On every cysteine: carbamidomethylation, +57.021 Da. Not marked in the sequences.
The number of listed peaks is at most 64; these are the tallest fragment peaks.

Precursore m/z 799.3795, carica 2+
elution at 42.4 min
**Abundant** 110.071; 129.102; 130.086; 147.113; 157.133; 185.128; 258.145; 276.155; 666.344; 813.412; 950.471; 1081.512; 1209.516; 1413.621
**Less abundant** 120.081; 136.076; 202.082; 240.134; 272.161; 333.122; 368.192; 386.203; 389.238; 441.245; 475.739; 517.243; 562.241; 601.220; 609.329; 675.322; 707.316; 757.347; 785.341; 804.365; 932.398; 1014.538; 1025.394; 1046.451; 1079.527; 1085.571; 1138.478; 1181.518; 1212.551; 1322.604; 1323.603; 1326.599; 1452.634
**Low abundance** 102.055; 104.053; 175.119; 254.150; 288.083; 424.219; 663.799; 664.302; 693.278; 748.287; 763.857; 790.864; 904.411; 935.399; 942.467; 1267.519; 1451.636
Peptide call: ALSNMMHFGGYIQ[Deamidated]K
Chance of being right: 99%
Modified residues: deamidation on Q13
Elemental formula: C71H108N18O20S2
Calculated mass: 1596.7429 Da
Mass error: +1.0 ppm
Intensity explained: 82%
Bond coverage: 13 of 13
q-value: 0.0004
Protein: Troponin T, cardiac muscle (TNNT2, P45379)
Residues: 187-200
Species: Homo sapiens
Neutral mass: 1596.744 Da
Residues whose order the peaks leave open: none
Fragment matches: imm. M at 104.053, imm. H at 110.071, imm. F at 120.081, y1-H2O at 129.102, y1-NH3 at 130.086, imm. Y at 136.076, y1 at 147.113, a2 at 157.133, b2 at 185.128, internal SN at 202.082, b3-H2O at 254.150, y2-H2O at 258.145, b3 at 272.161, y2 at 276.155, internal SNM at 333.122, b4-H2O at 368.192, b4 at 386.203, y3 at 389.238, y8++ at 475.739, b5 at 517.243, y5 at 609.329, y11++ at 663.799, y11++ M+1 at 664.302, y6 at 666.344, y12++ at 707.316, a7 at 757.347, y13++ at 763.857, b7 at 785.341, prec-NH3++ at 790.864, y7 at 813.412, y8 at 950.471, b10 at 1046.451, y9 at 1081.512, a11 at 1181.518, b11 at 1209.516, y10 at 1212.551, b12 at 1322.604, b12 M+1 at 1323.603, y11 at 1326.599, y12 at 1413.621, b13 at 1451.636, b13 M+1 at 1452.634

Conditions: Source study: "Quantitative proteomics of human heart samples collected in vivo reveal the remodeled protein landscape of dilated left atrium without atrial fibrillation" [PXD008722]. The sample was taken from Homo sapiens. Cleaved with trypsin. How were the spectra acquired? On Q Exactive, using HCD.